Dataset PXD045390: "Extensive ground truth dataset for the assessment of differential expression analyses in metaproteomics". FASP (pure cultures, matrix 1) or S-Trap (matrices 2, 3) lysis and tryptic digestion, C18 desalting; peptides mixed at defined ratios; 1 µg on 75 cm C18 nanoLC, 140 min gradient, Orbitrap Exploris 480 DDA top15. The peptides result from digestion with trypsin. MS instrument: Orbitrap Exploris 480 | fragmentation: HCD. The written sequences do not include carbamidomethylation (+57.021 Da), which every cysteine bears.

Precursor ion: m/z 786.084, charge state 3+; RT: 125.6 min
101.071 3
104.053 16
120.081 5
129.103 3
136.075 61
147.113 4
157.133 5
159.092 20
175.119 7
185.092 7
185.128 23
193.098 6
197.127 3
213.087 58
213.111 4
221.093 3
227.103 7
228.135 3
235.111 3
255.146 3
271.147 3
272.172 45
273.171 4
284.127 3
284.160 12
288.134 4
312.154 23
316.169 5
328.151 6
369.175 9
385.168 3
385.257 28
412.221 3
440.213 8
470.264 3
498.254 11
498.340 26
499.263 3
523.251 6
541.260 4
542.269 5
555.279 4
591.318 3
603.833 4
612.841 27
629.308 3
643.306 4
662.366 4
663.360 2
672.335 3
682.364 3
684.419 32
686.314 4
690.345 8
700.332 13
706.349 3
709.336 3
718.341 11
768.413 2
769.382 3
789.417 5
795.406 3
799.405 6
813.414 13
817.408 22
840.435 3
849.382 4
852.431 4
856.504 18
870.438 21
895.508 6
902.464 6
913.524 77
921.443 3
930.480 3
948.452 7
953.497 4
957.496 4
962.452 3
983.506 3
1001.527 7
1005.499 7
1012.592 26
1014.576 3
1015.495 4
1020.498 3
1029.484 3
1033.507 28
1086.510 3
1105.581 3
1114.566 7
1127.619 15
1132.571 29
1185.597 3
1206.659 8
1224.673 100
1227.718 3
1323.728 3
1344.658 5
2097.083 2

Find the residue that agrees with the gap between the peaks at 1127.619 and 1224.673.
Peak-to-peak difference 97.054; matches proline (P), residue mass 97.053.

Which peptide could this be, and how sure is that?
LAMPETGIGYVPDVGATWLLPR
Confidence: 99%

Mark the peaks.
[(1224.673, "y11"), (913.524, "y8"), (136.075, "imm(Y)"), (213.087, "internal PD"), (272.172, "y2"), (684.419, "y5"), (1132.571, "b11"), (1033.507, "b10"), (385.257, "y3"), (612.841, "y11++"), (498.340, "y4"), (1012.592, "y9"), (312.154, "internal VPD"), (185.128, "b2"), (870.438, "b9"), (159.092, "imm(W)"), (856.504, "y7"), (104.053, "imm(M)"), (1127.619, "y10"), (700.332, "b7"), (813.414, "b8"), (498.254, "internal PETGI"), (369.175, "internal PDVG"), (440.213, "internal PDVGA"), (1206.659, "y11-H2O"), (175.119, "y1"), (185.092, "internal PD-CO"), (1114.566, "b11-H2O"), (227.103, "internal PE"), (328.151, "internal PET"), (193.098, "internal GY-CO"), (895.508, "y8-H2O"), (1344.658, "b13"), (316.169, "b3"), (157.133, "a2"), (542.269, "b5"), (1015.495, "b10-H2O"), (555.279, "internal PETGIG"), (603.833, "y11-H2O++"), (288.134, "internal TW"), (643.306, "b6"), (541.260, "internal PDVGAT"), (852.431, "b9-H2O"), (255.146, "y2-NH3"), (672.335, "a7"), (795.406, "b8-H2O"), (197.127, "internal VP"), (228.135, "internal GIG"), (221.093, "internal GY")]

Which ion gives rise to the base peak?
The peak at m/z 1224.673 is y11: the last 11 residues (PDVGATWLLPR), charge 1+.